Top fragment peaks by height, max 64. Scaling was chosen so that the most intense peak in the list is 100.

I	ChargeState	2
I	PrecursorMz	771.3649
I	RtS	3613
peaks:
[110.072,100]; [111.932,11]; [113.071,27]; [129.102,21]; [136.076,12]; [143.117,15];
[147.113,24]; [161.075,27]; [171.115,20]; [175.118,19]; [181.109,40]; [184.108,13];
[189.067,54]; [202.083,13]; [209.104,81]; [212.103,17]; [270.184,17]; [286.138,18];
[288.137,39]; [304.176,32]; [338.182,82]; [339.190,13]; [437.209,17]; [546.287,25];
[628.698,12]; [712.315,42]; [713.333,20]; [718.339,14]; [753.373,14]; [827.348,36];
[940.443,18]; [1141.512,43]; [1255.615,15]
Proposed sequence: GMVISNIDTGTDYR
P(correct): 0.99
Elemental formula: C64H104N18O24S
Share of listed intensity explained: 39%
Backbone bonds with an ion: 8 of 13
Protein: Cell wall-associated serine protease PrtA (prtA, A0A0H2ZRA8)
Precursor neutral mass: 1540.715 Da
Labelled peaks:
mz,ion
175.12,y1
338.18,y2
712.32,y6
827.35,y7
940.44,y8
1141.51,y10
189.07,b2
288.14,b3
161.08,a2
136.08,Y immonium

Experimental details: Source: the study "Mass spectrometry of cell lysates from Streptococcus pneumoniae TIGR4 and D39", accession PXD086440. Species in the dataset: Streptococcus pneumoniae TIGR4 and Streptococcus pneumoniae D39. Experimental condition: strain: TIGR4; genotype: wild type; material: cell lysate; extract: size-exclusion fractions 4-5, >10 kDa, SDS-PAGE band. The peptides come from proteins digested with trypsin. The instrument in this experiment was Q Exactive HF.